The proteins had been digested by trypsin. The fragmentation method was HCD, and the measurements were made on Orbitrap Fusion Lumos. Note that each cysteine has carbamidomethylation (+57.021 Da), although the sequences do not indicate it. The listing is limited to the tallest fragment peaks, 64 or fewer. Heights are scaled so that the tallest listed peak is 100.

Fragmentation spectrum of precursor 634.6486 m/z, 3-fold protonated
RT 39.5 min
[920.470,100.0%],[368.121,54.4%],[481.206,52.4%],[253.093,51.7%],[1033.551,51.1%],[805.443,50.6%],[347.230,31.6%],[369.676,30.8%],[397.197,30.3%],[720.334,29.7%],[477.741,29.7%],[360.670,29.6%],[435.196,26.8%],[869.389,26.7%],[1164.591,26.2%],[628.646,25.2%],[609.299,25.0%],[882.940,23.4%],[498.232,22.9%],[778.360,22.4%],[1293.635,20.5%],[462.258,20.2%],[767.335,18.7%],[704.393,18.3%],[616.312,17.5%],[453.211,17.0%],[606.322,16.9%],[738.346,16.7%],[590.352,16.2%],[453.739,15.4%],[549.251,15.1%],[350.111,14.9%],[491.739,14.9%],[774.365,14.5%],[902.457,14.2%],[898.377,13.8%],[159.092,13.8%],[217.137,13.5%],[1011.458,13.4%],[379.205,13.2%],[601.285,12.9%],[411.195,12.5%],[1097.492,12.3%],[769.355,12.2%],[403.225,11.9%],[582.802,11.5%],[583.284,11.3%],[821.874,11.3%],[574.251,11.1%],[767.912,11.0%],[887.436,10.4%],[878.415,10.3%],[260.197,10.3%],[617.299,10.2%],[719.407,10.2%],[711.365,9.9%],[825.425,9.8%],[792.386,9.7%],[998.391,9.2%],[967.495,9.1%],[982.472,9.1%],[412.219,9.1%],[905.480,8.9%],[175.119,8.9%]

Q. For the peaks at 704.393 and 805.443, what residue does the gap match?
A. Difference 101.050, in line with threonine (T) (residue mass 101.048).

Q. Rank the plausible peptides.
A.
1. HDDLKEMLDTNKDSLK (confidence 0.99)

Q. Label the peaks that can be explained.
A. 253.09 b2, 260.20 y2, 347.23 y3, 350.11 b3-H2O, 360.67 b6-H2O^2, 368.12 b3, 369.68 b6^2, 403.23 y7^2, 435.20 b7^2, 453.21 a4, 462.26 y4, 481.21 b4, 491.74 b8^2, 549.25 b9^2, 582.80 y10^2, 590.35 y5, 609.30 b5, 628.65 parent-H2O^3, 704.39 y6, 711.37 y12^2, 720.33 b6-H2O, 738.35 b6, 767.91 y13^2, 769.36 b13-H2O^2, 778.36 b13^2, 805.44 y7, 821.87 b14^2, 825.43 y14^2, 869.39 b7, 878.42 b15^2, 882.94 y15^2, 902.46 y8-H2O, 920.47 y8, 982.47 b8, 1033.55 y9, 1097.49 b9, 1164.59 y10, 1293.64 y11
Probable second peptide in the scan: MHEDINEEWISDKTR (3+), giving 175.12 y1, 606.32 y5, 719.41 y6, 905.48 y7, 998.39 b8